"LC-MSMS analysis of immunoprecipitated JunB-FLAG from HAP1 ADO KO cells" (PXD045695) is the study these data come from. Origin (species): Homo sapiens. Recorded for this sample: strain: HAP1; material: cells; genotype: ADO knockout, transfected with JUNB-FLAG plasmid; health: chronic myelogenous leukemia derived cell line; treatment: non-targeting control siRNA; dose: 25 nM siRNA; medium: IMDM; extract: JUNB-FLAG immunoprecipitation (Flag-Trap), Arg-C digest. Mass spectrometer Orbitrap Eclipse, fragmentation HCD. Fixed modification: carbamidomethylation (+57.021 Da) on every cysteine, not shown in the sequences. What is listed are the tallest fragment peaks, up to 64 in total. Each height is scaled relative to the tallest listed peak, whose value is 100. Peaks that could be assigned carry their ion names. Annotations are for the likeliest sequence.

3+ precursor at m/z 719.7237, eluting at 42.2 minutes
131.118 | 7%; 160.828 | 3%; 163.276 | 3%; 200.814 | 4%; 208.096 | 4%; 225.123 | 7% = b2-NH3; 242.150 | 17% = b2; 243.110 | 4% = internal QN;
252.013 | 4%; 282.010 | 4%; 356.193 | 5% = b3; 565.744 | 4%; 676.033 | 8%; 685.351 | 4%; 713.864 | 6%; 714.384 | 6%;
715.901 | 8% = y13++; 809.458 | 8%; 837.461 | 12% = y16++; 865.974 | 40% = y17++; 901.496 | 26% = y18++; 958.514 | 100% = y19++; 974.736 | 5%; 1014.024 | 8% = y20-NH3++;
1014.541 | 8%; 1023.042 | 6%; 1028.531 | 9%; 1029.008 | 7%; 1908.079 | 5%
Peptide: IQNAGGSVMIQRVNGSLAVSR
Confidence: highly likely, 90%
Could also be: n/a
PTMs: none
Error: +0.4 ppm
Intensity explained: 69%
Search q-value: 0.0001
Neutral mass: 2156.149 Da